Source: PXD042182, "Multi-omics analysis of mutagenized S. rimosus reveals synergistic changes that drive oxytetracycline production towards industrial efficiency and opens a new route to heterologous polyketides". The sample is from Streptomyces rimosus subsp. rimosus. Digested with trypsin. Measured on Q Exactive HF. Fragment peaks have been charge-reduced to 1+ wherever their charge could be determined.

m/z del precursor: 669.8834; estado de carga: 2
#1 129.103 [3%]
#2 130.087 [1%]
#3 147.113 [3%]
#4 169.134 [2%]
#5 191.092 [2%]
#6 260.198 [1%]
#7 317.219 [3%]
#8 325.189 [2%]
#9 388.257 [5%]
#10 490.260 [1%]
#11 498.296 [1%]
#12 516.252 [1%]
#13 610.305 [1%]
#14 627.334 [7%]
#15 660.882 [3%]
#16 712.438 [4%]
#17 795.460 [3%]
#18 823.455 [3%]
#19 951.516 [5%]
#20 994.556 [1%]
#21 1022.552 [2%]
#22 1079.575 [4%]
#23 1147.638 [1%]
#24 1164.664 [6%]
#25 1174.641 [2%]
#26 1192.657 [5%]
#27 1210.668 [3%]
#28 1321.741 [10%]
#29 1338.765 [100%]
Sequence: RGGGGNKPVQAGLK [90%]
Mods: none
Elemental formula: C56H99N21O17
Calculated monoisotopic mass: 1337.7528 Da
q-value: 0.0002
Organism: Streptomyces rimosus
Order not fixed by the main ion series: R1-K7, P8-V9
Peak labels:
#1 129.103 [3%] = y(1)-H2O
#2 130.087 [1%] = y(1)-NH3
#3 147.113 [3%] = y(1)
#4 169.134 [2%] = ?
#5 191.092 [2%] = ?
#6 260.198 [1%] = y(2)
#7 317.219 [3%] = y(3)
#8 325.189 [2%] = internal PVQ
#9 388.257 [5%] = y(4)
#10 490.260 [1%] = ?
#11 498.296 [1%] = ?
#12 516.252 [1%] = ?
#13 610.305 [1%] = b(7)-NH3
#14 627.334 [7%] = b(7)
#15 660.882 [3%] = prec-H2O(2+)
#16 712.438 [4%] = y(7)
#17 795.460 [3%] = a(9)
#18 823.455 [3%] = b(9)
#19 951.516 [5%] = b(10)
#20 994.556 [1%] = a(11)
#21 1022.552 [2%] = b(11)
#22 1079.575 [4%] = b(12)
#23 1147.638 [1%] = ?
#24 1164.664 [6%] = a(13)
#25 1174.641 [2%] = b(13)-H2O
#26 1192.657 [5%] = b(13)
#27 1210.668 [3%] = ?
#28 1321.741 [10%] = ?
#29 1338.765 [100%] = prec